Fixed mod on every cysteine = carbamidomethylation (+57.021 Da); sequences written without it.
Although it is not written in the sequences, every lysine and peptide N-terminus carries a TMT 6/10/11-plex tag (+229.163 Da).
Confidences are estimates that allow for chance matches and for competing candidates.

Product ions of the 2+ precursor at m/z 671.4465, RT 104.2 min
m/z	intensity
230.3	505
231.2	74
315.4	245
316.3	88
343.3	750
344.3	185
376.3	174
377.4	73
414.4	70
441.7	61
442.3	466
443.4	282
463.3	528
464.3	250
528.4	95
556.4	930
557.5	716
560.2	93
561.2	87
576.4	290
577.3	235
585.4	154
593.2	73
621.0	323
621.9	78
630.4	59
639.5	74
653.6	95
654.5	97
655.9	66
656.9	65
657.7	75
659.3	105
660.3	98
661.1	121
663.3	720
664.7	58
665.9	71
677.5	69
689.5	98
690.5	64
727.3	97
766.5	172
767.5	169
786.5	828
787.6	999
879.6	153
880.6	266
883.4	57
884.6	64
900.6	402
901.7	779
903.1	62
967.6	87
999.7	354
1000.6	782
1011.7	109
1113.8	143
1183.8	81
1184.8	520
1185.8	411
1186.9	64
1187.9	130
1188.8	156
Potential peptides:
1. IVNPIISK: 99%
Modified residues: only the fixed ones | Monoisotopic mass: 1340.8797 Da | Precursor mass error: -0.9 ppm | Intensity explained: 36% | Cleavages seen: 7 of 7 | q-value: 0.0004 | Protein: Luminal-binding protein 4 (PAPYR_3039, A0ABQ8UTB7) | Species: Paratrimastix pyriformis
Fragment ions:
a1+	315.4
b1+	343.3
y1+	376.3
a2+	414.4
b2+	442.3
y2+	463.3
a3+	528.4
b3+	556.4
y3+	576.4
y4+	689.5
b5+	766.5
y5+	786.5
b6+	879.6
y6+	900.6
y7+	999.7

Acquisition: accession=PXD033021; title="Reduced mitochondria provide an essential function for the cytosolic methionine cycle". Source species: Paratrimastix pyriformis. Sample details: material: cells; tmt channels: differential centrifugation subcellular fractions (LOPIT). The sample was digested using trypsin. Measured on Orbitrap Fusion (CID). Low-resolution MS/MS; allow 0.5 m/z on fragment masses.